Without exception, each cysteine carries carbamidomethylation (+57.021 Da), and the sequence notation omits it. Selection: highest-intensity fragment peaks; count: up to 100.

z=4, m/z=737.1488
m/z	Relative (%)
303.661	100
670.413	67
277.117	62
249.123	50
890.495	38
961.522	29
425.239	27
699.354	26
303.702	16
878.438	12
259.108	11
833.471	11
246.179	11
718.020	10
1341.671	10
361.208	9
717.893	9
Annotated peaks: y2 246.179 | y3 361.208 | y6 670.413 | y7 833.471 | y8 890.495 | y9 961.522 | b2 277.117 | b2-H2O 259.108 | b17-NH3++ 878.438 | b26-H2O++ 1341.671 | a2 249.123 | internal-PIVD 425.239
Rank 1: EFVPAVEKGLIESMANGVLAGYPIVDVK
Confidence: very likely, 90%
Modifications: none
Intensity explained: 68%
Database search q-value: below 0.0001
Observed mass: 2944.566 Da
Order taken from the database: E1-F2, V3-L19, P23-V25, V27-K28

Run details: Taxon: Streptococcus mutans serotype C. Recorded for this sample: material: cytoplasmic membrane; medium: Terleckyj defined medium; genotype: wild type. Digestion was done with trypsin. What were the spectra measured on? Q Exactive HF.